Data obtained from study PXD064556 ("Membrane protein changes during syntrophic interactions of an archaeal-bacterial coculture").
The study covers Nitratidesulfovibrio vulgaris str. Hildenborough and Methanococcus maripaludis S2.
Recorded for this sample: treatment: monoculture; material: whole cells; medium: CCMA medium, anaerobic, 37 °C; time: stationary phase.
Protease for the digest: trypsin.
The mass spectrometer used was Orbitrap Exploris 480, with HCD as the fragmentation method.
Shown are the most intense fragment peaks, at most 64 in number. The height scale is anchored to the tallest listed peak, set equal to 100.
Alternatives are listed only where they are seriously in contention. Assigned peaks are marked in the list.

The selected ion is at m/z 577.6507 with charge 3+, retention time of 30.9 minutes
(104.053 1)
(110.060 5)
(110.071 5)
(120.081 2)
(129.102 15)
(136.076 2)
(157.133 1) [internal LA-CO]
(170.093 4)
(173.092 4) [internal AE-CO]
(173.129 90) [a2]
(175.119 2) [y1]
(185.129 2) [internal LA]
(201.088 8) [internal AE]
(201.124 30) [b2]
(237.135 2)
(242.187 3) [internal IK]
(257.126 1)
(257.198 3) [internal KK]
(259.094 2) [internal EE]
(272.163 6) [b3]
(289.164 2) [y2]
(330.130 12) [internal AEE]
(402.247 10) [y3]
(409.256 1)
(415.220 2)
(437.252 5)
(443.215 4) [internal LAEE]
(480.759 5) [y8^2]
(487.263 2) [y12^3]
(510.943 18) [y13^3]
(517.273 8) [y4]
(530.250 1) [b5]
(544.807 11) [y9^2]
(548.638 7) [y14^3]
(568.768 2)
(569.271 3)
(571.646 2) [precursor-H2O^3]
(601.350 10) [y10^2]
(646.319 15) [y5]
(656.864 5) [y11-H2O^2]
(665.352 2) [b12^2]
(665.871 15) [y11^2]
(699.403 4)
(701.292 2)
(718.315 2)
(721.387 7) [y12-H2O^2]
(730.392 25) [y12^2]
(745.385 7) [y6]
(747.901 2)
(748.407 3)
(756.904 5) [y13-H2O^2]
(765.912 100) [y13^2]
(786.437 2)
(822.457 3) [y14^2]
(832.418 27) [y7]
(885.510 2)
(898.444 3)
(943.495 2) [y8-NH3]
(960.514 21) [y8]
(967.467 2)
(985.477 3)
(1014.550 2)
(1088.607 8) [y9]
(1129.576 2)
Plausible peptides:
* SLAEEIKKSVEDINR	99%
Modified residues: none | Theoretical neutral mass: 1729.9210 Da | Precursor mass error: +5.3 ppm | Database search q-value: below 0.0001 | Measured neutral mass: 1729.930 Da